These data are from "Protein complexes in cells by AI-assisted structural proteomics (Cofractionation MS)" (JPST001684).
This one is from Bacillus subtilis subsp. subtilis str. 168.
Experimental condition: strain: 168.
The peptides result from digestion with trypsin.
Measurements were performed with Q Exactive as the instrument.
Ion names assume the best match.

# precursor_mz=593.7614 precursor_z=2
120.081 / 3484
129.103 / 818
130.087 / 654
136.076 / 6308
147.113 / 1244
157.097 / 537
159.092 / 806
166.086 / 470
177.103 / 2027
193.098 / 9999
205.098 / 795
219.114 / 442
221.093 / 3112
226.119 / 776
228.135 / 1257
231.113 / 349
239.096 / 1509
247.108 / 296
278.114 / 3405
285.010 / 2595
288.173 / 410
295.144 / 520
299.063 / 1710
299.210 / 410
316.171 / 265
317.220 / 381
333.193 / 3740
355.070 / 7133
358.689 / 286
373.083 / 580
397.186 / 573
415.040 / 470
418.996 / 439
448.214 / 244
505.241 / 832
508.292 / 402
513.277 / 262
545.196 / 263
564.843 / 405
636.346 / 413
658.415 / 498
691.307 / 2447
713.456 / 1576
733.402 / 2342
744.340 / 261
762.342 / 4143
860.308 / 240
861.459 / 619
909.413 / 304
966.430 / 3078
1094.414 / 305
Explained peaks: 120.081 -> immonium F, 129.103 -> y1-18, 130.087 -> y1-17, 136.076 -> immonium Y, 147.113 -> y1, 159.092 -> immonium W, 177.103 -> int. GF-28, 193.098 -> a2, 205.098 -> int. GF, 219.114 -> int. FA, 221.093 -> b2, 278.114 -> b3, 333.193 -> y2, 505.241 -> y4, 691.307 -> y6, 762.342 -> y7, 909.413 -> y8, 966.430 -> y9
What it could be: {"GYGFAGEGDWK": "near certain"}
Modifications: none | Chemical formula: C55H71N13O17 | Calculated mass: 1185.5091 Da | Bonds covered: 7 of 10 | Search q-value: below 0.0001 | Source protein: L-arabinose isomerase (araA, P94523) | Residues: 299-309 | Order not shown by the fragments: G1-Y2, G6-E7, G8-D9